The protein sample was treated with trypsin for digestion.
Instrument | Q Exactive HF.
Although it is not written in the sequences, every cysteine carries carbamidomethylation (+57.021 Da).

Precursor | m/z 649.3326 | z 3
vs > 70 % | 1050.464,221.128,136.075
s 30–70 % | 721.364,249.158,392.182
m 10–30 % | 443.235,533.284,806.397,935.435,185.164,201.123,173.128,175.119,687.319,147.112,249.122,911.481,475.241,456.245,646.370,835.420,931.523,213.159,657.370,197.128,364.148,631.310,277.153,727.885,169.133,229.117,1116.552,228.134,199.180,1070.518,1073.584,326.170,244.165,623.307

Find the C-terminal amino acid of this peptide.
Arginine, symbol R.

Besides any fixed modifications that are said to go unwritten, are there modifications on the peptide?
No reportable modification.

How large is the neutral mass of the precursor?
Subtract 1.00728 from the m/z and multiply the result by 3: 1944.976 Da.

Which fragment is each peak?
175.119 [y1], 475.241 [y3], 687.319 [y5], 1116.552 [y9], 623.307 [y10²⁺], 721.364 [y12²⁺], 835.420 [y14²⁺], 277.153 [b2], 392.182 [b3], 249.158 [a2], 326.170 [int DIP], 136.075 [imm. Y]

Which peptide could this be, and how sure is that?
* YLDIPVEGPFKPDHYR [0.99]
Probable second peptide in the scan: TFDECITWAR (2+), giving 249.122 [b2], 364.148 [b3], 533.284 [y4], 646.370 [y5], 806.397 [y6], 935.435 [y7], 1050.464 [y8]